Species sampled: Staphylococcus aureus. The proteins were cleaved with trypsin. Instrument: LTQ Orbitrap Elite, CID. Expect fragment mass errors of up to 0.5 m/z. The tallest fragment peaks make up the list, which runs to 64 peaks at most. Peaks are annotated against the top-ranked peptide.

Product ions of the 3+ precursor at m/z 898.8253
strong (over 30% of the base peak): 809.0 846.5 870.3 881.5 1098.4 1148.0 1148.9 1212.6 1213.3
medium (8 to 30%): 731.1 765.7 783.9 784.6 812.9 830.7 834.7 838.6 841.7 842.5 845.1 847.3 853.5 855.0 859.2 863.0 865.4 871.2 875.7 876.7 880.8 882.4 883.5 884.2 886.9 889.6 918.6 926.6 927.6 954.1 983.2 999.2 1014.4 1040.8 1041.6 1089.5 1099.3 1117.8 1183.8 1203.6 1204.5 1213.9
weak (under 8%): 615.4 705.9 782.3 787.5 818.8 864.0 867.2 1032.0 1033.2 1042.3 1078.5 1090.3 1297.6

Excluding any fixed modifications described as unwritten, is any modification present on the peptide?
No, none.

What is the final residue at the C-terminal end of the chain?
Lysine [K].

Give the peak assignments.
875.7 → y8
731.1 → y13++
812.9 → y14++
870.3 → y15++
926.6 → y16++
983.2 → y17++
1040.8 → y18++
1098.4 → y19++
1148.0 → y20++
765.7 → y20+++
1212.6 → y21++
1297.6 → y23++
865.4 → y23+++
615.4 → b6
846.5 → b15++ or y22+++
876.7 → y8 isotope

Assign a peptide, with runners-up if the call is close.
* TGIEVDDLIDYTKDIKNLVVGFVK - 0.99

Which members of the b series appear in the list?
b6.

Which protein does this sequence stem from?
Phenylalanine--tRNA ligase beta subunit (pheT, Q9AGR3), residues 28 to 51 (not unique: other genes encoding it, 2).

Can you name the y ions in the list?
y8, y13, y14, y15, y16, y17, y18, y19, y20, y21 and y23.